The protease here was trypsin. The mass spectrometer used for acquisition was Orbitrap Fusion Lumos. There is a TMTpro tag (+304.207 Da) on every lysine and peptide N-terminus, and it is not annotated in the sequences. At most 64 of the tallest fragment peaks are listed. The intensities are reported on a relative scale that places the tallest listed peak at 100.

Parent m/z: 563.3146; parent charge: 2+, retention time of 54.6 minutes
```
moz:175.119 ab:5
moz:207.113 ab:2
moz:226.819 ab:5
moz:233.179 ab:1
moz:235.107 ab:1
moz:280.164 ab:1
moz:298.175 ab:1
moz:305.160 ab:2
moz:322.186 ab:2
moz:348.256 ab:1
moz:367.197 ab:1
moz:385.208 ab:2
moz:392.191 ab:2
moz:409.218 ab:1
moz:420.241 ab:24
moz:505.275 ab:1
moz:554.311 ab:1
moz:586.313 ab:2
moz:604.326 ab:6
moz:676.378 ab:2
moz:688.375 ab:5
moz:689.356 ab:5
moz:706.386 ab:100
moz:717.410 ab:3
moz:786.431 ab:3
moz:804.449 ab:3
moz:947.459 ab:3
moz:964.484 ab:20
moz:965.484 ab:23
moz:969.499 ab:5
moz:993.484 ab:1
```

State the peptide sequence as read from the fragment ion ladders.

Precursor m/z = 563.3146, charge = 2+, neutral mass = 1124.615 Da.

With water plus a proton (19.018) as the starting point, the y ladder from the C-terminus reads:
y1 175.119: +156.101 = R
y2 322.186: +147.067 = F
y3 409.218: +87.032 = S
y? 706.386: +297.168 = a gap, not read here
Delta (MH+ - last y): 419.24 = D with the terminal +304.21

Beginning at a proton (1.007), read the b ions from the N-terminus:
b1 420.241: +419.234 = D with the terminal +304.21
b3 604.326: +184.085 = a gap (could be P + S, in either order)
b4 717.410: +113.084 = L/I
End of the b ladder to MH+ - H2O: 390.20 = a gap, not read here

Together the steps give D(184.085 Da)LSFR, with each open stretch written as its mass. Each L may be isoleucine.

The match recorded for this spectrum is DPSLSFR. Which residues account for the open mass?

- PS: calculated 184.085, observed 184.085
Calculated mass 1124.615 Da; observed 1124.615 Da.

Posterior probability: 0.99
Annotated peaks:
mz,ion
175.119,y1
322.186,y2
409.218,y3
706.386,y6
420.241,b1
604.326,b3
717.410,b4
305.160,y2-NH3
392.191,y3-NH3
505.275,y4-NH3
688.375,y6-H2O
689.356,y6-NH3
586.313,b3-H2O
786.431,b5-H2O
554.311,precursor-H2O 2+
207.113,internal SF-CO
235.107,internal SF
280.164,internal PSL-H2O
298.175,internal PSL
385.208,internal PSLS